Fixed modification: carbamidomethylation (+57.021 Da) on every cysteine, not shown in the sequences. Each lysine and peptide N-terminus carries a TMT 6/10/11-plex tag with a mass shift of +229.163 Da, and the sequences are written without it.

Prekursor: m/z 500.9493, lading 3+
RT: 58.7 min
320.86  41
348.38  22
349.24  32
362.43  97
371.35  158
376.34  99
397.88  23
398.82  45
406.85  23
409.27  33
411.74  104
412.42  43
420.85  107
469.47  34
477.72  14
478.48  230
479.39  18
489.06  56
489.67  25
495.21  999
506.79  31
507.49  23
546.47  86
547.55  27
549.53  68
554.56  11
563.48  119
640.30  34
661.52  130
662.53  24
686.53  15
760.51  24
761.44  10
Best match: GSEHTVN[Deamidated]GIK - near certain
Calculated monoisotopic mass: 1499.8350 Da
Precursor mass error: -5.9 ppm
Explained intensity: 83%
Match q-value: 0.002
Protein's organism: Sparus aurata
Peak identities:
m/z 376.34: y1 +K
m/z 546.47: y3 +GI
m/z 661.52: y4 +N[Deamidated]
m/z 760.51: y5 +V
m/z 640.30: b4
m/z 320.86: b4(2+)
m/z 371.35: b5(2+) +T
m/z 420.85: b6(2+) +V
m/z 478.48: b7(2+) +N[Deamidated]
m/z 506.79: b8(2+) +G
m/z 563.48: b9(2+) +I
m/z 362.43: b5-18(2+)
m/z 411.74: b6-18(2+)
m/z 495.21: prec-18(3+)
m/z 547.55: y3 13C
m/z 662.53: y4 13C
m/z 761.44: y5 13C

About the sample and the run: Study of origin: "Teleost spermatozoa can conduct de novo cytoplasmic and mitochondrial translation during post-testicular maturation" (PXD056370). The material is from Sparus aurata. Enzyme: trypsin. The fragments were produced by CID. Fragment masses are of low resolution, good to about 0.5 m/z.